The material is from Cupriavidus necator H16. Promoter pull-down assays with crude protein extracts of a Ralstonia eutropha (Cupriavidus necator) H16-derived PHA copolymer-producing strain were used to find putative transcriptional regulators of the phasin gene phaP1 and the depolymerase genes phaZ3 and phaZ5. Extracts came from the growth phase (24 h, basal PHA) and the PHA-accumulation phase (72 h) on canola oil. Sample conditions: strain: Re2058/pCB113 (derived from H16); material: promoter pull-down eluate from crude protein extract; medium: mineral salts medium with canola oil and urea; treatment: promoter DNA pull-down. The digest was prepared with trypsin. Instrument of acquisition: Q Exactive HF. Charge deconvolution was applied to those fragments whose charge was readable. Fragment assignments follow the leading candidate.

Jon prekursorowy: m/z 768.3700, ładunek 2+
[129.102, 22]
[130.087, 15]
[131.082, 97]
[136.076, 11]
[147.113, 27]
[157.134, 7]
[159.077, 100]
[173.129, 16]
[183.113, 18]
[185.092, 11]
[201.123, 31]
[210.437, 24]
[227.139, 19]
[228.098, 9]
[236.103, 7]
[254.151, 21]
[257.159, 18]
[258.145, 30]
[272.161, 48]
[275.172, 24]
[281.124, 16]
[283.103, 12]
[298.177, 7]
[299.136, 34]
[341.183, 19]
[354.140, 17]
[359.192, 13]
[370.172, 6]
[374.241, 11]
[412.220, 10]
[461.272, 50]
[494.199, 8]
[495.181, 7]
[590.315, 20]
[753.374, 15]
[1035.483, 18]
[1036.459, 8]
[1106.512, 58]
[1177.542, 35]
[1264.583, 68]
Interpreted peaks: 129.102: y1-H2O | 130.087: y1-NH3 | 131.082: a2 | 136.076: imm. Y | 147.113: y1 | 159.077: b2 | 173.129: internal IS-CO | 183.113: internal IS-H2O | 201.123: internal IS | 254.151: b3-H2O | 257.159: y2-H2O | 258.145: y2-NH3 | 272.161: b3 | 275.172: y2 | 283.103: internal ANN[Ammonia-loss] | 341.183: b4-H2O | 354.140: internal AANN[Ammonia-loss] | 359.192: b4 | 374.241: y3 | 412.220: b5-H2O | 461.272: y4 | 590.315: y5 | 753.374: y6 | 1035.483: y9 | 1106.512: y10 | 1177.542: y11 | 1264.583: y12
Candidate: SAISAANN[Ammonia-loss]AYESVQK, 40%; else SAISAAN[Ammonia-loss]NAYESVQK, 35%